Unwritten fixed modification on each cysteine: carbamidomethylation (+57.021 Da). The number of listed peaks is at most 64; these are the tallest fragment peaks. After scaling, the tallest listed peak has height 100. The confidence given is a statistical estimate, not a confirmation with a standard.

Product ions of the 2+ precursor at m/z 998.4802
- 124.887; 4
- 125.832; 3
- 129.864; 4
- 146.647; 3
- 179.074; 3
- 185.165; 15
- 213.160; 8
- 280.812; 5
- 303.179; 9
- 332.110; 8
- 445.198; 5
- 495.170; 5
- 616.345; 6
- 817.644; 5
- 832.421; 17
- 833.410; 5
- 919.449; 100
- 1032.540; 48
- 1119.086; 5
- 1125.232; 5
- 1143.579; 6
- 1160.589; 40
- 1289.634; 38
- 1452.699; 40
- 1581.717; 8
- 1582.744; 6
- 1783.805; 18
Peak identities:
- y9, 919.449
- y10, 1032.540
- y11, 1160.589
- y13, 1452.699
- y12, 1289.634
- y16, 1783.805
- y8, 832.421
- a2, 185.165
- y3, 303.179
- b2, 213.160
- SDE internal, 332.110
- y6, 616.345
- y11-NH3, 1143.579
- SDEY internal, 495.170
Top candidate: LVSDEYEQLSSEALEAGR 99%
Precursor mass error: +1.3 ppm | Bonds covered: 9 of 17 | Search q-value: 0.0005 | Cleavage: one end was not made by the enzyme | Order taken from the database: L1-V2, S3-E5, S11-E12, A13-E15, A16-R18

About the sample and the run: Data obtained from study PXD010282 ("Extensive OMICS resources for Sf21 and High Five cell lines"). The study covers Spodoptera frugiperda and Trichoplusia ni. Recorded for this sample: strain: High Five; material: cells; extract: tryptic peptides, high pH reversed-phase prefractionated; method: MaxQuant Andromeda peak list, HCD FTMS. Peptides were produced with trypsin as the protease. Fragment peaks have been charge-reduced to 1+ wherever their charge could be determined.